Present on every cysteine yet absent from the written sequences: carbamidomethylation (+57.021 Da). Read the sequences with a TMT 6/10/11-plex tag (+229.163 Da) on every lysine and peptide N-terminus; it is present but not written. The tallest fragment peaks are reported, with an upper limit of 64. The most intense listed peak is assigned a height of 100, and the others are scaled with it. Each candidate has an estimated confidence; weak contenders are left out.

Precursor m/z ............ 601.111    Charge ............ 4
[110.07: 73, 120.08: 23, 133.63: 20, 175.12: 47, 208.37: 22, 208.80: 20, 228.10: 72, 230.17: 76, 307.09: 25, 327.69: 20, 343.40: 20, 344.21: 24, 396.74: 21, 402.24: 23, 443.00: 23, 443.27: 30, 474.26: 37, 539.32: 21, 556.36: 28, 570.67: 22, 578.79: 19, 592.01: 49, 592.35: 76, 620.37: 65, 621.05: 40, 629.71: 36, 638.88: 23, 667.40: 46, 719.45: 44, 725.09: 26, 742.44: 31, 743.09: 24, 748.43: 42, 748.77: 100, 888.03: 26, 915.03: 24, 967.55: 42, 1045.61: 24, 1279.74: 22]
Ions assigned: 175.12 y1 +R, 402.24 y3 +IN, 742.44 y6 +NLL, 967.55 y8 +PQ, 719.45 y10^2 +LK, 344.21 b1 +N, 443.27 b2 +V, 556.36 b3 +L, 539.32 b7^2, 592.01 b11^3, 629.71 b12^3 +L, 667.40 b13^3 +L, 915.03 y13-17^2, 474.26 b6-17^2, 110.07 imm(H), 230.17 tag ion, 592.35 b11^3 iso1
Assignment: NVLHRDLKPQNLLINR [0.99]
Mods: only the fixed ones
Elemental formula: C101[13C]8H187N31[15N]2O27
Monoisotopic mass: 2400.4483 Da
Explained intensity: 50%
Backbone bonds with an ion: 11 of 15
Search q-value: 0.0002
Protein match: Cyclin-dependent kinase 5 (Cdk5, P49615)
Measured neutral mass: 2400.415 Da
Residues the ladder does not order: H4-D6, P9-Q10, I14-N15

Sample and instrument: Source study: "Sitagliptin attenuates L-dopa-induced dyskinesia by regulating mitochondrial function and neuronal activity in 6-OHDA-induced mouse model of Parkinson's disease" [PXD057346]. The sample was obtained from Mus musculus. Conditions of this sample: run type: fraction series; material: striatum; mixed conditions: vehicle + L-dopa and sitagliptin + L-dopa; fraction: fraction 05. Proteins were digested with trypsin. Measured on Orbitrap Exploris 240 (HCD).